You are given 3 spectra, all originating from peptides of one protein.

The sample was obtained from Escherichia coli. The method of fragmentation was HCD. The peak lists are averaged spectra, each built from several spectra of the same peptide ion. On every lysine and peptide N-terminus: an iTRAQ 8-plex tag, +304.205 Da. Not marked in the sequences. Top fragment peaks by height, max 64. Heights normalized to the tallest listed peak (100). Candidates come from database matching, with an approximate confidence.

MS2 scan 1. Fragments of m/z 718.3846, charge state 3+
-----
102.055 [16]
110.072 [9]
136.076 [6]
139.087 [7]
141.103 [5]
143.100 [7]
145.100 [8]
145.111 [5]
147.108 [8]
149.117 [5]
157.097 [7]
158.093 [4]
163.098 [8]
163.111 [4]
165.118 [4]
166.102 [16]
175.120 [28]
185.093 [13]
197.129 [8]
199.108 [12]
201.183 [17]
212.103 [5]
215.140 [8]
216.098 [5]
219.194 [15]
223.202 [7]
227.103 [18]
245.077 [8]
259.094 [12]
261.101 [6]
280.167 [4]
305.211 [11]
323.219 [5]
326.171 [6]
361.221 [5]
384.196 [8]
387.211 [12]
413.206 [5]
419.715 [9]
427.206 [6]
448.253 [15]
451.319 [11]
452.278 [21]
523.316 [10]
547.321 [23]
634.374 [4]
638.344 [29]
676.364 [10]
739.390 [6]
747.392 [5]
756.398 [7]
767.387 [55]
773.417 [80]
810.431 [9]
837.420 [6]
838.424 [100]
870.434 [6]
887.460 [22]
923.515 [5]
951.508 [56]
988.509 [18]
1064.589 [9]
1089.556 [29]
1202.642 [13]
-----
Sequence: FADEAIITTNPEVSSVR
Estimated probability: 0.99
Other candidates: none in contention
Fragment matches: 175.120 y1 +R, 361.221 y3 +SV, 448.253 y4 +S, 547.321 y5 +V, 676.364 y6 +E, 773.417 y7 +P, 387.211 y7^2+, 887.460 y8 +N, 988.509 y9 +T, 1089.556 y10 +T, 1202.642 y11 +I, 452.278 b1 +F, 523.316 b2 +A, 638.344 b3 +D, 767.387 b4 +E, 838.424 b5 +A, 951.508 b6 +I, 1064.589 b7 +I, 158.093 y1-17, 756.398 y7-17, 870.434 y8-17, 739.390 a4, 810.431 a5, 923.515 a6, 197.129 int(IT-18), 199.108 int(PE-28), 212.103 int(NP), 215.140 int(IT), 216.098 int(TN), 227.103 int(PE), 245.077 int(DE), 326.171 int(PEV), 413.206 int(PEVS), 102.055 E immonium, 305.211 cleaved tag

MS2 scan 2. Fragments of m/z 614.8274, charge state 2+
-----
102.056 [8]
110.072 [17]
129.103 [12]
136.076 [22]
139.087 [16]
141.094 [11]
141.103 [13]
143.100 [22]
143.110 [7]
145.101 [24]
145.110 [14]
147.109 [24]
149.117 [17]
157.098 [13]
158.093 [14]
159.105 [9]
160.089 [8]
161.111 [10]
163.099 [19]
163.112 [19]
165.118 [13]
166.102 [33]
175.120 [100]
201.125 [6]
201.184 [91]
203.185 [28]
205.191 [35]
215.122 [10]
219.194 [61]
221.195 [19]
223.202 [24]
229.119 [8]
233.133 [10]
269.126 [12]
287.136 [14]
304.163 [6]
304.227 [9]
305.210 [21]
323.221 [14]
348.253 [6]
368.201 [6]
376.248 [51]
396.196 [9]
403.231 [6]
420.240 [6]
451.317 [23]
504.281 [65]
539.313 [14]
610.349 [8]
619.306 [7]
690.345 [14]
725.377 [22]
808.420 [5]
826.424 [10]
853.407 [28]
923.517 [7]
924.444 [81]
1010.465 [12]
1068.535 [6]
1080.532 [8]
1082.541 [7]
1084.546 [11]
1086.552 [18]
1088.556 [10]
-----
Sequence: AYADTVER
Estimated probability: 0.99
Other candidates: none in contention
Fragment matches: 175.120 y1 +R, 304.163 y2 +E, 403.231 y3 +V, 504.281 y4 +T, 619.306 y5 +D, 690.345 y6 +A, 853.407 y7 +Y, 376.248 b1 +A, 539.313 b2 +Y, 610.349 b3 +A, 725.377 b4 +D, 826.424 b5 +T, 158.093 y1-17, 287.136 y2-17, 808.420 b5-18, 348.253 a1, 102.056 E immonium, 136.076 Y immonium, 305.210 cleaved tag

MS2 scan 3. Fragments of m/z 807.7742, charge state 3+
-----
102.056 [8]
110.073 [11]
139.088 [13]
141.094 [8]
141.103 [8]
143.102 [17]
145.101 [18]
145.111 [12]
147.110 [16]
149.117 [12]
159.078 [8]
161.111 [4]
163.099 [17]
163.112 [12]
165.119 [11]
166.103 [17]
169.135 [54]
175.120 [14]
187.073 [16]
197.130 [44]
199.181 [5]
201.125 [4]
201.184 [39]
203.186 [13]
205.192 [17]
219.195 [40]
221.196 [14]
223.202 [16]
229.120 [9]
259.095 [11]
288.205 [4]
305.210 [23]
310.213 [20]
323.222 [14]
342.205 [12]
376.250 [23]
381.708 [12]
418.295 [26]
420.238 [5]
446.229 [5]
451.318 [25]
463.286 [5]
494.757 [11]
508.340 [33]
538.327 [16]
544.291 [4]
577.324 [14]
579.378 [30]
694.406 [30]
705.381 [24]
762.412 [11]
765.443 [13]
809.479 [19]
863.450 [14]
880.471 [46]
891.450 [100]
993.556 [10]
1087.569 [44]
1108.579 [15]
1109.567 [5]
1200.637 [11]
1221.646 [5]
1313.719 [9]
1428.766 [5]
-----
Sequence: ASNQGEPVILDIN[Deamidated]ADAGK
Estimated probability: 0.99
Other candidates: none in contention
Fragment matches: 451.318 y1 +K, 508.340 y2 +G, 579.378 y3 +A, 694.406 y4 +D, 765.443 y5 +A, 880.471 y6 +N[Deamidated], 993.556 y7 +I, 1108.579 y8 +D, 376.250 b1 +A, 463.286 b2 +S, 577.324 b3 +N, 705.381 b4 +Q, 762.412 b5 +G, 891.450 b6 +E, 1087.569 b8 +PV, 1428.766 b11 +ILD, 863.450 y6-17, 159.078 int(GE-28), 169.135 int(PV-28), 187.073 int(GE), 197.130 int(PV), 201.125 int(LD-28), 229.120 int(LD), 310.213 int(PVI), 342.205 int(ILD), 538.327 int(PVILD), 102.056 E immonium, 305.210 cleaved tag, 1109.567 y8 13C

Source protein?
Septum site-determining protein MinD (minD, P0AEZ3).

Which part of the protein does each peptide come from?
FADEAIITTNPEVSSVR (135-151), ASNQGEPVILDINADAGK (220-237), AYADTVER (238-245).

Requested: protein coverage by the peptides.
Sequence coverage: 43/270 residues, 16%.